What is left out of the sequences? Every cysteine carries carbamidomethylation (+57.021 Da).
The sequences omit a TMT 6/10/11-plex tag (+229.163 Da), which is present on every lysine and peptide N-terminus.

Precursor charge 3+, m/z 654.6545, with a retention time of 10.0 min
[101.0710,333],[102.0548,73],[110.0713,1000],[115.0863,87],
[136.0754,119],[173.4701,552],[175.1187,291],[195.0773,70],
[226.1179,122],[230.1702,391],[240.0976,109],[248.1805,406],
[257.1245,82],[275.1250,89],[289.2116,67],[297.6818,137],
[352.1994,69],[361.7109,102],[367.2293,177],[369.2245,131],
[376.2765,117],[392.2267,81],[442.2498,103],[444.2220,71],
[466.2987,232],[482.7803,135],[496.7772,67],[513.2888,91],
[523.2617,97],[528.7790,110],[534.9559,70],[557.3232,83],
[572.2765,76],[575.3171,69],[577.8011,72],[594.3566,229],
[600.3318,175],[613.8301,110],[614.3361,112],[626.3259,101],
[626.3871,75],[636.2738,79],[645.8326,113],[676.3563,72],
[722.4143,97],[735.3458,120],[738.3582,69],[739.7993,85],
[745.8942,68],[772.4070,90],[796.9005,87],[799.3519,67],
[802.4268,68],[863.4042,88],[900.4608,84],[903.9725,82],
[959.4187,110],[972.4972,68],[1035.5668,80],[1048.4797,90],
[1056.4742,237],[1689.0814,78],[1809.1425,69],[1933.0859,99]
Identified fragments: {"175.12": "y1 +R", "636.27": "y5", "367.23": "b1 +H", "466.30": "b2 +V", "594.36": "b3 +Q", "297.68": "b3(2+)", "722.41": "b4 +Q", "361.71": "b4(2+)", "444.22": "y4-CH4SO", "572.28": "y5-CH4SO", "735.35": "y6-CH4SO", "863.40": "y7-CH4SO", "1048.48": "y9-CH4SO", "101.07": "Q immonium", "102.05": "E immonium", "110.07": "H immonium", "136.08": "Y immonium", "230.17": "tag ion"}
Putative peptide: HVQQQGQQYQEGM[+15.9949]R (prob. 0.99)
Molecular formula: C78[13C]4H129N26[15N]O27S | Calculated monoisotopic mass: 1960.9376 Da | Precursor error: +2.0 ppm | Matched intensity: 42% | Protein match: Amine oxidase (CTHT_0016800, G0S2D0) | Neutral mass: 1960.942 Da

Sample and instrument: The sample under study is from Thermochaetoides thermophila. Sample details: strain: CGMCC 3.17990; material: mycelium; medium: CCM medium; time: 3 days growth; temperature: 30, 50 and 55 °C mixed in one TMT set; fraction: 2. The enzyme used for digestion was trypsin. The fragmentation method was HCD, and the measurements were made on Q Exactive Plus.